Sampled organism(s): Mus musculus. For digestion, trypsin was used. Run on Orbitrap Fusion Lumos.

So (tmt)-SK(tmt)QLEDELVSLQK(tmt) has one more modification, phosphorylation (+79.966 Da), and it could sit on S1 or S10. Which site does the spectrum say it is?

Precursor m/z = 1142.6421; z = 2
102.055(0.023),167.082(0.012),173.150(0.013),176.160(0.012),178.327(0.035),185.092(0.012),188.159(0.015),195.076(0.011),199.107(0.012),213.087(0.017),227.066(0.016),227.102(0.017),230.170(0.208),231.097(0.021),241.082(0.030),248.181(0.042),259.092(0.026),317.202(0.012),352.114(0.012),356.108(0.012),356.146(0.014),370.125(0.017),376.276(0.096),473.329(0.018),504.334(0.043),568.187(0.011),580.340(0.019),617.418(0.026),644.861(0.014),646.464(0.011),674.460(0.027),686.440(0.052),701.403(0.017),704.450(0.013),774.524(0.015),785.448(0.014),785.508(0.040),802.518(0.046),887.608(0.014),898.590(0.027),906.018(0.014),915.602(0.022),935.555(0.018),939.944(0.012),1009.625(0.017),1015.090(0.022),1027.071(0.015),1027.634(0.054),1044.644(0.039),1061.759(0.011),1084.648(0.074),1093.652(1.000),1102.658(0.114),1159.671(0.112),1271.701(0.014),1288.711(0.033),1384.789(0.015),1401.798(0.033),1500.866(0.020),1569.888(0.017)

Compatible with b3 at 802.518, b5 at 1044.644 and b6 at 1159.671: S10. Not compatible: S1. The modification sits at S10, so the peptide is (tmt)-SK(tmt)QLEDELVS(ph)LQK(tmt).

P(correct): 0.99
Annotation: 102.055: immonium E | 230.170: cleaved tag | 317.202: b1 | 376.276: y1 | 504.334: y2 | 580.340: b6++ | 617.418: y3 | 644.861: b7++ | 646.464: a2 | 674.460: b2 | 686.440: y4-H3PO4 | 701.403: b8++ | 774.524: a3 | 785.448: b10-H3PO4++ | 802.518: b3 | 887.608: a4 | 906.018: b12-H3PO4++ | 915.602: b4 | 935.555: y12-H3PO4++ | 1044.644: b5 | 1093.652: precursor-H3PO4++ | 1159.671: b6 | 1288.711: b7 | 1401.798: b8 | 1500.866: b9 | 1569.888: b10-H3PO4